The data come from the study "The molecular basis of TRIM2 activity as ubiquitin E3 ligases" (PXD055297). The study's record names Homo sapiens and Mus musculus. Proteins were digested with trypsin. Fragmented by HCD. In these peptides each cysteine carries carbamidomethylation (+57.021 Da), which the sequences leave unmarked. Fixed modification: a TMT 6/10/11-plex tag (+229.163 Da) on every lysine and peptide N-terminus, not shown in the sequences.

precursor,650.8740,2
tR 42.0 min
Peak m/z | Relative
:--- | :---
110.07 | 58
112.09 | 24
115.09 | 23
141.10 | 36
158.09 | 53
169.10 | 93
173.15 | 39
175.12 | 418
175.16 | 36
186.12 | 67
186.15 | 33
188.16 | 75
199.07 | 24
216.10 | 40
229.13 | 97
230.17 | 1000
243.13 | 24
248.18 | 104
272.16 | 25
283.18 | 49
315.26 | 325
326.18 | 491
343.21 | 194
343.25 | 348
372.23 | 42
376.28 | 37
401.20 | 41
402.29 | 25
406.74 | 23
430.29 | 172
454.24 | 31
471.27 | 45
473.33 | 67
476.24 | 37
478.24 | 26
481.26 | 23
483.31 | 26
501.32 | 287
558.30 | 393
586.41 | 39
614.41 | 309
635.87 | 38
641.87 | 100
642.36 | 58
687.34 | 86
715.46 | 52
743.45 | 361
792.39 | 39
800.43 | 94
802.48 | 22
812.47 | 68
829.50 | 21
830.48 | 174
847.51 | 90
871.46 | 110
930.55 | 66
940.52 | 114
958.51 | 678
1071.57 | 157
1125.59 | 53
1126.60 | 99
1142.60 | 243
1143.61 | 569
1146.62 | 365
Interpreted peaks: 112.09 = immonium R-NH3 | 141.10 = int. PA-CO | 158.09 = y1-NH3 | 169.10 = int. PA | 175.12 = y1 | 216.10 = int. SQ | 229.13 = y2-NH3 | 230.17 = whole tag | 243.13 = int. LE | 272.16 = int. SAL | 315.26 = a1 | 326.18 = y3-NH3 | 343.21 = y3 | 343.25 = b1 | 401.20 = int. SALE | 402.29 = a2 | 430.29 = b2 | 454.24 = y4-NH3 | 471.27 = y4 | 473.33 = a3 | 483.31 = b3-H2O | 501.32 = b3 | 558.30 = y5 | 586.41 = a4 | 614.41 = b4 | 641.87 = prec-H2O^2+ | 642.36 = prec-NH3^2+ | 687.34 = y6 | 715.46 = a5 | 743.45 = b5 | 800.43 = y7 | 812.47 = b6-H2O | 830.48 = b6 | 871.46 = y8
Candidates:
* ISALESQPAR (99%)
Elemental formula: C53[13C]4H98N15[15N]O18
Intensity explained: 64%
Cleavages seen: 8 of 9
Organism: Mus musculus
Precursor neutral mass: 1299.733 Da
Order taken from the database: P8-A9